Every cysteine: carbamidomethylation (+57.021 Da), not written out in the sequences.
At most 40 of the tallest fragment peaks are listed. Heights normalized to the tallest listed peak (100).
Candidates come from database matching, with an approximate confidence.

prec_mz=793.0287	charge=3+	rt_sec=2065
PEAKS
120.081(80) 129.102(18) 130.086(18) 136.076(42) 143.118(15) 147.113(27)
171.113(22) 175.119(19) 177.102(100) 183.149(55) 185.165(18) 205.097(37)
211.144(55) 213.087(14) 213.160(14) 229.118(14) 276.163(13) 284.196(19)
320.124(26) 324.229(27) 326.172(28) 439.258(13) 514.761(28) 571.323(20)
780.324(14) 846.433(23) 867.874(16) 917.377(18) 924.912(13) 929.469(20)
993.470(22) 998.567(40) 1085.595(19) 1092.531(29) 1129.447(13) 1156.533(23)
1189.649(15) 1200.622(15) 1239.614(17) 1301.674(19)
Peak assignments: a2 (177.102) | imm(F) (120.081) | b2 (205.097) | int. DPL (326.172) | y1 (147.113) | int. PLL (324.229) | b3 (320.124) | y1-H2O (129.102) | y7 (917.377) | y1-NH3 (130.086) | y14^2+ (867.874) | y6 (780.324) | int. DPLL (439.258)
Sequence: GFDPLLVEEALEM(ox)HQCSEEK
How sure: probable, 90%
PTMs: oxidation on M13 | Chemical formula: C101H157N25O37S2 | Intensity explained: 41% | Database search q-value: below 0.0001 | From protein: Ubiquitin-associated protein 1 (UBAP1, Q9NZ09) | Precursor neutral mass: 2376.064 Da
Probably co-isolated: GLLTDSPAATVLAEAR (2+, m/z 792.93): b2 (171.113) | y1 (175.119) | b3 (284.196) | y10 (998.567) | y11 (1085.595) | y12 (1200.622) | y13 (1301.674)

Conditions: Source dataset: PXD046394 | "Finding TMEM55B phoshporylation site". Sample organism: Homo sapiens. The sample: strain: U2OS; material: cells; genotype: TMEM55B wild type-GFP expression (adenovirus); treatment: sodium arsenite; dose: 300 µM; time: 2 h; extract: GFP pull-down, gel band, chymotrypsin digest. Setup: Orbitrap Fusion Lumos, HCD.